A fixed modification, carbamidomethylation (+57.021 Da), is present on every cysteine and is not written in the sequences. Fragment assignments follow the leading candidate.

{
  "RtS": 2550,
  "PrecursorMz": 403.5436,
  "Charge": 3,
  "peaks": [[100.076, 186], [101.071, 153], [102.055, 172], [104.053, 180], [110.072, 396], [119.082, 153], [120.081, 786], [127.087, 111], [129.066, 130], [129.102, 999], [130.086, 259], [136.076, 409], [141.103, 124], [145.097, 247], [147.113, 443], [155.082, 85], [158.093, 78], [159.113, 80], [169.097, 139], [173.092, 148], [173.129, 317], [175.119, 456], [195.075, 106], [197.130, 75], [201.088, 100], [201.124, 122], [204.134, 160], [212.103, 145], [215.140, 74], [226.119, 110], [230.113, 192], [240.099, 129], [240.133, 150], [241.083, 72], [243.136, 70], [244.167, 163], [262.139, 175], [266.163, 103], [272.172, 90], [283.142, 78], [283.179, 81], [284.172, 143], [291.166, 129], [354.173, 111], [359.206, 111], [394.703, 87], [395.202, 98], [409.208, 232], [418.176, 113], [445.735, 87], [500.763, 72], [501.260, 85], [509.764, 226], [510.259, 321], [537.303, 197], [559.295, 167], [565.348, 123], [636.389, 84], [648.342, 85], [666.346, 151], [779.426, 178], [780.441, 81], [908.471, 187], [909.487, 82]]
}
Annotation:
147.11  y1+ +K
262.14  y2+ +D
409.21  y3+ +F
537.30  y4+ +K
666.35  y5+ +E
779.43  y6+ +L
908.47  y7+ +E
173.09  b2+ +AT
129.10  y1-H2O+
130.09  y1-NH3+
445.74  y7-H2O++
509.76  y8-H2O++
510.26  y8-NH3++
155.08  b2-H2O+
283.14  b3-H2O+
145.10  a2+
101.07  Imm-Q
102.06  Imm-E
120.08  Imm-F
Proposed sequence: ATQELEKFDK [0.99]
Formula: C53H85N13O19
Precursor mass error: +0.4 ppm
Share of listed intensity explained: 45%
Bonds covered: 8 of 9
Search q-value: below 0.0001
From protein: Thymosin beta (DPMN_113171, A0A9D4KH13)
Residues: 75-84
Observed mass: 1207.609 Da

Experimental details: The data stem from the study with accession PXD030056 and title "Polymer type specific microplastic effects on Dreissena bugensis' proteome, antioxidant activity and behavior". Sample origin: Dreissena rostriformis bugensis. Conditions of this sample: material: digestive gland. Protease for the digest: trypsin. The mass spectrometer was Q Exactive HF-X.